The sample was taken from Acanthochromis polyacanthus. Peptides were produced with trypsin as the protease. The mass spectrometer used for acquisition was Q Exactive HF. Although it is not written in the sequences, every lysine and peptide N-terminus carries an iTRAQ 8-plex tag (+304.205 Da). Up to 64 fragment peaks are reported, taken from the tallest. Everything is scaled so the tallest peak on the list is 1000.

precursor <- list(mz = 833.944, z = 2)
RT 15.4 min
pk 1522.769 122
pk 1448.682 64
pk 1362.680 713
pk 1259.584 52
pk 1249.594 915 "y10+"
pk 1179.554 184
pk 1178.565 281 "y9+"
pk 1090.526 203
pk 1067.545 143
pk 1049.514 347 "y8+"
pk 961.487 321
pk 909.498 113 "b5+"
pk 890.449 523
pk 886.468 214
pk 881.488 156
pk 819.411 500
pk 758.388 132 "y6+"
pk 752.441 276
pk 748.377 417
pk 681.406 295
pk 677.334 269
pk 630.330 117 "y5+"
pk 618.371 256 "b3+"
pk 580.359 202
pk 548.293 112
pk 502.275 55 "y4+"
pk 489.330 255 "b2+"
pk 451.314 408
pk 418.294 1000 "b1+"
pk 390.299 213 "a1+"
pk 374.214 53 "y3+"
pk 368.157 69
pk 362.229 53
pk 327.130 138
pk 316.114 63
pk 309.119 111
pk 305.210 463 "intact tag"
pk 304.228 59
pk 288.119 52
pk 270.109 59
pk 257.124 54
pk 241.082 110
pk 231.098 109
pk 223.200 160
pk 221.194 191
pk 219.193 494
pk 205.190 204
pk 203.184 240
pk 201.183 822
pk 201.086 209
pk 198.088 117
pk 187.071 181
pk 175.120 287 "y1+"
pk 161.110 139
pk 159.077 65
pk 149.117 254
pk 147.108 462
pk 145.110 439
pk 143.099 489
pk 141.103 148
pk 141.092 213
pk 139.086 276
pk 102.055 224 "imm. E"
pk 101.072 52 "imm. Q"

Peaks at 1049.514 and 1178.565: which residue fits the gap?
They sit 129.051 apart, and that matches glutamate (E) (residue mass 129.043).

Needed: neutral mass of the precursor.
(m/z − 1.00728) × 2 = 1665.873 Da.

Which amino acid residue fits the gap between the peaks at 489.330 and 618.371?
Measured gap 129.041 versus residue mass 129.043: a match to glutamate (E).

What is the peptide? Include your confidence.
IAEYQQQQQAR
Conf.: firm, 99%
Competing matches: none
Probably co-isolated: GGEEAAAAEGGTEGEEATEK, charge 3, m/z 834.41; its peaks: 451.31 y1+, 580.36 y2+, 681.41 y3+, 748.38 b5+, 752.44 y4+, 819.41 b6+, 881.49 y5+, 890.45 b7+, 961.49 b8+, 1067.55 y7+, 1090.53 b9+